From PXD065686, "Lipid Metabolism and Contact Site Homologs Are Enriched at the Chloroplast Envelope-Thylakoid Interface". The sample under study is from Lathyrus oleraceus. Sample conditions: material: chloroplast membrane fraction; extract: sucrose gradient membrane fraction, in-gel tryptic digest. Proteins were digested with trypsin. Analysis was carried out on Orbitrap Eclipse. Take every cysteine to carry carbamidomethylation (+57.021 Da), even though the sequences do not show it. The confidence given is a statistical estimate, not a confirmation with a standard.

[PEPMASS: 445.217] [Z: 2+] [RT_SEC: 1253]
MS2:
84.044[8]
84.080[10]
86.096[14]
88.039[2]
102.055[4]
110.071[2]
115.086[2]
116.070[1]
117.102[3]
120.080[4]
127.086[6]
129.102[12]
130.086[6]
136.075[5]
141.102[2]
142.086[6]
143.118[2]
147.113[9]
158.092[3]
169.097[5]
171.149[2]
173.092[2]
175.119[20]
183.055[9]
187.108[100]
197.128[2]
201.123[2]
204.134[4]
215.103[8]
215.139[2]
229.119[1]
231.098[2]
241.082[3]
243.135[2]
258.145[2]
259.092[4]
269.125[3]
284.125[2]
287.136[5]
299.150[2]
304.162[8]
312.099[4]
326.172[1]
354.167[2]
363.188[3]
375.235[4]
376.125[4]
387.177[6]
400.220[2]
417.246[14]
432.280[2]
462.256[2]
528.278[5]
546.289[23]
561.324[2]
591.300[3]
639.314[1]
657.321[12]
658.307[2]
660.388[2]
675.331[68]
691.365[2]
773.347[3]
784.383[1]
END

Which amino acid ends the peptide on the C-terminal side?
The residue is arginine (R).

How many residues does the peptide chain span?
7 residues in total.

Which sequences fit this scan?
1. DVEEIER (confident, 99%)

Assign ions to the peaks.
y1 +R 175.119
y2 +E 304.162
y3 +I 417.246
y4 +E 546.289
y5 +E 675.331
b2 +DV 215.103
y1-17 158.092
y2-17 287.136
y3-17 400.220
y4-18 528.278
y5-18 657.321
y5-17 658.307
a1 88.039
a2 187.108
internal VE-28 201.123
internal EI-28 215.139
internal VE 229.119
internal EE-28 231.098
internal EE-18 241.082
internal EI 243.135
internal EE 259.092
Imm-E-18 84.044
Imm-L/I 86.096
Imm-E 102.055

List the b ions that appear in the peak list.
b2.

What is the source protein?
UDP-N-acetylmuramoyl-L-alanyl-D-glutamate--2,6-diaminopimelate ligase MurE homolog, chloroplastic (KIW84_070875, A0A9D4ZSV2, Pisum sativum), residues 171 to 177; the same sequence is also encoded elsewhere (other genes: 3).

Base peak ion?
The signal at m/z 187.108 corresponds to a2, namely the first 2 residues (DV), charge 1+, minus CO.

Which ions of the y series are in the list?
y1, y2, y3, y4 and y5.